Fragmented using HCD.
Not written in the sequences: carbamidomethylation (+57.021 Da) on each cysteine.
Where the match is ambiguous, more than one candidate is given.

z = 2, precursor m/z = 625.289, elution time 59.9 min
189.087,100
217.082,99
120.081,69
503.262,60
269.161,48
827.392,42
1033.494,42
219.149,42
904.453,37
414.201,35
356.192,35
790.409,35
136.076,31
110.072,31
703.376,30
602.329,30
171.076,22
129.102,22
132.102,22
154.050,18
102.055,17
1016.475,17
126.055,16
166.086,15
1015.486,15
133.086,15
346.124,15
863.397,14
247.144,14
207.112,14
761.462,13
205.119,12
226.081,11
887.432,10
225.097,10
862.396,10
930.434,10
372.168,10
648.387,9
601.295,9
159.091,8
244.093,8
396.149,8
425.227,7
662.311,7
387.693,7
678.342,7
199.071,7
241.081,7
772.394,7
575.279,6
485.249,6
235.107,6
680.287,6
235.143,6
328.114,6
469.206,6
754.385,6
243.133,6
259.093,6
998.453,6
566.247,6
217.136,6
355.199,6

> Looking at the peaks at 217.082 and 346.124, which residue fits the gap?
The two peaks differ by 129.042; this matches glutamate (E), residue mass 129.043.

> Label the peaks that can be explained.
132.10	y1 +L
269.16	y2 +H
356.19	y3 +S
503.26	y4 +F
602.33	y5 +V
703.38	y6 +T
790.41	y7 +S
904.45	y8 +N
1033.49	y9 +E
217.08	b2 +SE
346.12	b3 +E
485.25	y4-H2O
772.39	y7-H2O
887.43	y8-NH3
1015.49	y9-H2O
1016.48	y9-NH3
199.07	b2-H2O
328.11	b3-H2O
189.09	a2
207.11	int. FS-CO
219.15	int. VF-CO
225.10	int. SH
226.08	int. EN-H2O
235.11	int. FS
241.08	int. EE-H2O
244.09	int. EN
247.14	int. VF
259.09	int. EE
372.17	int. FSH
102.06	immonium E
110.07	immonium H
120.08	immonium F

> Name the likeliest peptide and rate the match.
SEENSTVFSHL (0.99)